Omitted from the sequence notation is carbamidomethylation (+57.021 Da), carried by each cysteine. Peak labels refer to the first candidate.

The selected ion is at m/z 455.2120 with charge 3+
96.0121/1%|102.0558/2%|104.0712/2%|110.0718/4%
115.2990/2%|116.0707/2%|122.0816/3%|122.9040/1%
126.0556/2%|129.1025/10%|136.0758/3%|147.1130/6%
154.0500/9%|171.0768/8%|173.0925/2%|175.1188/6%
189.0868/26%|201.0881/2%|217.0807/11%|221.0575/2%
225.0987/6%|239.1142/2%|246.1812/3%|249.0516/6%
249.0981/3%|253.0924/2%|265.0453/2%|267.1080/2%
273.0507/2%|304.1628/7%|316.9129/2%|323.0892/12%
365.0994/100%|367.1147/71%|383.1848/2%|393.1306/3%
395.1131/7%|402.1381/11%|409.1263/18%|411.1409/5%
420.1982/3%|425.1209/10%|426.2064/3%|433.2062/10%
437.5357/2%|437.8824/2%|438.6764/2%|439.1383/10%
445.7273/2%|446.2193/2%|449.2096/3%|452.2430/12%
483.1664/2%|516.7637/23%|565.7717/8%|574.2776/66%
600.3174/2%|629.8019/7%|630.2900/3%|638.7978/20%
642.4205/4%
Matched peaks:
102.0558,Imm-E
175.1188,y1
189.0868,a2
217.0807,b2
304.1628,y2
383.1848,y8+++
433.2062,y3
449.2096,prec-H2O+++
452.2430,y6++
516.7637,y7++
574.2776,y8++
630.2900,y9-NH3++
638.7978,y9++
Putative IDs:
  SEDERWKEER: 0.99
Modifications: none; Formula: C56H86N18O22; Bond coverage: 7 of 9; Source protein: Zinc finger protein 609 (ZNF609, O15014); Location: 1154-1163; Species: Homo sapiens

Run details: The sample was taken from Homo sapiens. Recorded for this sample: strain: U2OS; extract: His10-SUMO-2 conjugate purification (denaturing). Proteins were proteolysed with trypsin. Fragmentation | HCD.